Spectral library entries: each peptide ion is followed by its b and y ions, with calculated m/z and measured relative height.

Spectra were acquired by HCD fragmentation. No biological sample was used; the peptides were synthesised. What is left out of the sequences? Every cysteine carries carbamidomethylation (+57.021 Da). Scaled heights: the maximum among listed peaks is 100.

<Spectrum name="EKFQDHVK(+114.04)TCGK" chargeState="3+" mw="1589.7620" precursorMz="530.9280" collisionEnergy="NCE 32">
<mz_array>147.11 204.13 364.16 403.71 405.21 465.21 472.24 529.76 593.79 667.32 707.35 722.84 731.37 785.36 806.42 943.48 1058.50</mz_array>
<intensity_array>4 7 10 6 2 18 16 13 14 100 28 3 3 3 14 5 9</intensity_array>
<ann>"y1" "y2" "y3" "y6(2+)" "b3" "y4" "y7(2+)" "y8(2+)" "y9(2+)" "y10(2+)" "y5" "b11(2+)" "y11(2+)" "b6" "y6" "y7" "y8"</ann>
</Spectrum>

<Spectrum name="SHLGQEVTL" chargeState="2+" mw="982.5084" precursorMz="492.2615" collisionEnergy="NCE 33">
<mz_array>132.10 225.10 233.15 262.13 326.66 338.18 395.20 426.71 523.26 652.30 751.37 852.42</mz_array>
<intensity_array>39 46 82 2 5 33 11 11 29 100 37 7</intensity_array>
<ann>"y1" "b2" "y2" "b5(2+)" "b6(2+)" "b3" "b4" "b8(2+)" "b5" "b6" "b7" "b8"</ann>
</Spectrum>

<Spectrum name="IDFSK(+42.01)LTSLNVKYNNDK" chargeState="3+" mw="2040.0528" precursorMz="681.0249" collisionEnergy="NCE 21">
<mz_array>147.11 229.12 376.18 463.22 497.75 554.29 597.81 633.32 648.33 653.29 704.88 746.41 781.38 789.93 833.44 890.47 906.98 964.49 994.50</mz_array>
<intensity_array>2 24 6 4 2 3 11 9 41 1 60 3 2 33 67 4 100 73 1</intensity_array>
<ann>"y1" "b2" "y3" "b4" "y8(2+)" "y9(2+)" "y10(2+)" "b5" "y11(2+)" "y5" "y12(2+)" "b6" "y6" "y13(2+)" "y14(2+)" "b15(2+)" "y15(2+)" "y16(2+)" "y8"</ann>
</Spectrum>

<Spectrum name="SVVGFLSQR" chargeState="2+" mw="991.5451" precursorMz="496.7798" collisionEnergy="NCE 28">
<mz_array>175.12 187.11 286.18 303.18 325.68 343.20 390.21 403.73 490.27 503.29 650.36 707.38 806.45</mz_array>
<intensity_array>3 64 10 3 6 4 24 22 1 28 22 100 83</intensity_array>
<ann>"y1" "b2" "b3" "y2" "y5(2+)" "b4" "y3" "y7(2+)" "b5" "y4" "y5" "y6" "y7"</ann>
</Spectrum>

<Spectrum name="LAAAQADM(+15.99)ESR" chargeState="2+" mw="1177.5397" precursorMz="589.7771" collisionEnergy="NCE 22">
<mz_array>175.12 185.13 256.17 262.15 327.20 391.19 426.68 455.26 462.20 497.72 526.30 533.24 538.23 641.33 653.26 724.29 788.36 852.35 917.40 923.39 994.43 1004.44 1065.46</mz_array>
<intensity_array>6 49 53 13 45 6 17 35 21 100 18 24 12 6 44 77 4 64 5 36 36 2 5</intensity_array>
<ann>"y1" "b2" "b3" "y2" "b4" "y3" "y7(2+)" "b5" "y8(2+)" "y9(2+)" "b6" "y10(2+)" "y4" "b7" "y5" "y6" "b8" "y7" "b9" "y8" "y9" "b10" "y10"</ann>
</Spectrum>

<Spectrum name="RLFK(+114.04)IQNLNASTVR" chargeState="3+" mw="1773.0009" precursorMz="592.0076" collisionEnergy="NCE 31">
<mz_array>175.12 270.19 274.19 330.20 375.24 380.72 386.75 417.26 450.77 462.27 507.80 533.30 564.34 647.35 656.88 659.40 760.43 772.48 874.47 900.54 1002.53 1014.58 1127.67</mz_array>
<intensity_array>13 4 3 8 7 2 8 19 7 29 7 52 10 100 2 15 31 17 35 12 13 7 2</intensity_array>
<ann>"y1" "b2" "y2" "b4(2+)" "y3" "y7(2+)" "b5(2+)" "b3" "b6(2+)" "y4" "b7(2+)" "y5" "b8(2+)" "y6" "b10(2+)" "b4" "y7" "b5" "y8" "b6" "y9" "b7" "b8"</ann>
</Spectrum>

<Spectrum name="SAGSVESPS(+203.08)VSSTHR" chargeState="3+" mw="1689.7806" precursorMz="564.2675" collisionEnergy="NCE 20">
<mz_array>159.08 175.12 216.10 303.13 402.20 500.26 531.24 537.26 580.78 587.29 618.27 645.30 686.36 694.84 738.35 766.86 802.38 1073.52</mz_array>
<intensity_array>41 1 7 11 10 1 6 5 9 6 4 37 1 23 12 100 2 2</intensity_array>
<ann>"b2" "y1" "b3" "b4" "b5" "y4" "b6" "y8(2+)" "y9(2+)" "y5" "b7" "y10(2+)" "y6" "y11(2+)" "y12(2+)" "y13(2+)" "y14(2+)" "y8"</ann>
</Spectrum>

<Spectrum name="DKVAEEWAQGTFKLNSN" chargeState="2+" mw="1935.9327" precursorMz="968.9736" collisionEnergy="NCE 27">
<mz_array>133.06 220.09 244.13 334.14 343.20 414.23 447.22 543.28 575.31 672.32 722.38 802.41 823.43 858.40 859.43 880.45 902.95 911.46 929.44 1008.51 1057.49 1079.55 1114.52 1215.56 1265.63 1362.63 1394.67</mz_array>
<intensity_array>10 34 82 30 96 55 21 48 69 56 40 73 17 58 98 100 87 65 66 47 54 83 17 18 52 16 34</intensity_array>
<ann>"y1" "y2" "b2" "y3" "b3" "b4" "y4" "b5" "y5" "b6" "y6" "b14(2+)" "y7" "b7" "b15(2+)" "y8" "b16(2+)" "y16(2+)" "b8" "y9" "b9" "y10" "b10" "b11" "y11" "b12" "y12"</ann>
</Spectrum>

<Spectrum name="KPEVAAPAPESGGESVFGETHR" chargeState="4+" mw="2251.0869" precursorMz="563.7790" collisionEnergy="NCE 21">
<mz_array>298.67 347.20 373.68 382.72 431.25 495.77 496.90 525.30 539.28 552.93 559.76 588.28 596.34 599.29 631.79 696.31 744.84 746.36 764.43 780.36 828.88</mz_array>
<intensity_array>1 21 2 8 2 3 100 3 2 14 3 7 33 3 13 6 67 6 39 5 3</intensity_array>
<ann>"b6(2+)" "b7(2+)" "y6(2+)" "b8(2+)" "b9(2+)" "b10(2+)" "y14(3+)" "b5" "b11(2+)" "y16(3+)" "y10(2+)" "y11(2+)" "b6" "y5" "y12(2+)" "y13(2+)" "y14(2+)" "y6" "b8" "y15(2+)" "y16(2+)"</ann>
</Spectrum>

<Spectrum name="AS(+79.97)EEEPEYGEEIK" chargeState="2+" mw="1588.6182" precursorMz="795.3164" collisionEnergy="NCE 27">
<mz_array>147.11 260.20 389.24 482.73 497.13 547.26 575.30 626.17 738.37 867.41 964.46 1093.50 1222.55</mz_array>
<intensity_array>4 3 2 9 2 1 11 2 9 5 100 16 7</intensity_array>
<ann>"y1" "y2" "y3" "y8(2+)" "b4" "y9(2+)" "y5" "b5" "y6" "y7" "y8" "y9" "y10"</ann>
</Spectrum>

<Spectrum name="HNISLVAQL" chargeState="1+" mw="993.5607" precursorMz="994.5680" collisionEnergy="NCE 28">
<mz_array>252.11 365.19 452.23 565.31 664.38 735.41 863.47</mz_array>
<intensity_array>27 41 21 46 100 53 53</intensity_array>
<ann>"b2" "b3" "b4" "b5" "b6" "b7" "b8"</ann>
</Spectrum>

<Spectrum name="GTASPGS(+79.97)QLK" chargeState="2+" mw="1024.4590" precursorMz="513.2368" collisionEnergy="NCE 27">
<mz_array>147.11 159.08 230.11 260.20 317.15 355.17 398.68 434.20 709.33 796.36 867.40</mz_array>
<intensity_array>46 25 4 11 23 52 20 4 100 34 23</intensity_array>
<ann>"y1" "b2" "b3" "y2" "b4" "y6(2+)" "y7(2+)" "y8(2+)" "y6" "y7" "y8"</ann>
</Spectrum>

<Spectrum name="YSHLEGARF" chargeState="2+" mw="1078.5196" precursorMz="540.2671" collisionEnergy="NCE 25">
<mz_array>166.09 251.10 322.19 388.16 393.22 415.22 450.25 457.73 458.74 501.25 579.29 630.29 692.37 758.35 829.43 916.46</mz_array>
<intensity_array>5 2 2 20 1 100 16 8 29 11 35 7 40 2 10 3</intensity_array>
<ann>"y1" "b2" "y2" "b3" "y3" "y7(2+)" "y4" "b8(2+)" "y8(2+)" "b4" "y5" "b5" "y6" "b7" "y7" "y8"</ann>
</Spectrum>

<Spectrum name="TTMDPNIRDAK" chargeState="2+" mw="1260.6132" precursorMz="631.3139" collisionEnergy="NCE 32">
<mz_array>147.11 203.10 218.15 333.18 334.14 407.23 449.17 464.75 489.28 530.27 580.79 602.36 716.40 813.46 928.48 1044.48 1059.53 1115.52 1160.57</mz_array>
<intensity_array>8 34 20 1 1 27 12 5 4 15 9 3 4 100 21 14 24 3 2</intensity_array>
<ann>"y1" "b2" "y2" "y3" "b3" "y7(2+)" "b4" "y8(2+)" "y4" "y9(2+)" "y10(2+)" "y5" "y6" "y7" "y8" "b9" "y9" "b10" "y10"</ann>
</Spectrum>